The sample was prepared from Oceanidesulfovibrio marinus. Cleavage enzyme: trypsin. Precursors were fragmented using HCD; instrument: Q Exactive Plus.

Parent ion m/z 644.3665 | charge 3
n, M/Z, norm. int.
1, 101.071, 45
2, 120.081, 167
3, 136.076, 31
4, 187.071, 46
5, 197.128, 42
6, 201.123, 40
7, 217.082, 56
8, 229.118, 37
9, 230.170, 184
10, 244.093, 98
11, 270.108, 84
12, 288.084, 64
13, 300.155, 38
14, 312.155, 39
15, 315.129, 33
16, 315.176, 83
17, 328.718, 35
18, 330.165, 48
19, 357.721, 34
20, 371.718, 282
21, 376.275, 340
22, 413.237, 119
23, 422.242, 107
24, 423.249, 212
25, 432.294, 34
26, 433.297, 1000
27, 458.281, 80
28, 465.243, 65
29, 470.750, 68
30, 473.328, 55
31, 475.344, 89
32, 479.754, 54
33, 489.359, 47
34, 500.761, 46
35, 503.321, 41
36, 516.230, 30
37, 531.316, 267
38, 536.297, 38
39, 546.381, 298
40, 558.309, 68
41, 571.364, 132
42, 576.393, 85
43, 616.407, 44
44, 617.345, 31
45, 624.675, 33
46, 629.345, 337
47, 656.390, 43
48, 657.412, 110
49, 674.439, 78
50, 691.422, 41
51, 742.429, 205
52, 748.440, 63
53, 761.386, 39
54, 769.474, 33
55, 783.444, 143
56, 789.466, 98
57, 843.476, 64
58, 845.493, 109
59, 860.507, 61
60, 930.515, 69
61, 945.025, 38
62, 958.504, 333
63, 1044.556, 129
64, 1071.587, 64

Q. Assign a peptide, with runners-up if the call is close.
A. (+229.16)-AEQAITDLADQLGK(+229.16), 99%

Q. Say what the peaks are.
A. 101.071 Imm-Q | 187.071 int AD | 201.123 int DL-CO | 217.082 int TD | 229.118 int DL | 230.170 whole tag | 244.093 int DQ | 300.155 int DLA | 312.155 int ITD-H2O | 315.129 int ADQ | 330.165 int ITD | 376.275 y1 | 422.242 y6-NH3++ | 433.297 y2 | 536.297 y8-NH3++ | 546.381 y3 | 558.309 b3 | 629.345 b4 | 657.412 y4-NH3 | 674.439 y4 | 742.429 b5 | 789.466 y5 | 843.476 b6 | 860.507 y6 | 930.515 a7 | 958.504 b7 | 1071.587 b8

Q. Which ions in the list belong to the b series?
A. b3, b4, b5, b6, b7 and b8.

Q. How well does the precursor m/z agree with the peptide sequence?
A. Against the calculated m/z of 644.3665, the error is 0.0 ppm.

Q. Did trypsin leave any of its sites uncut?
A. None were missed.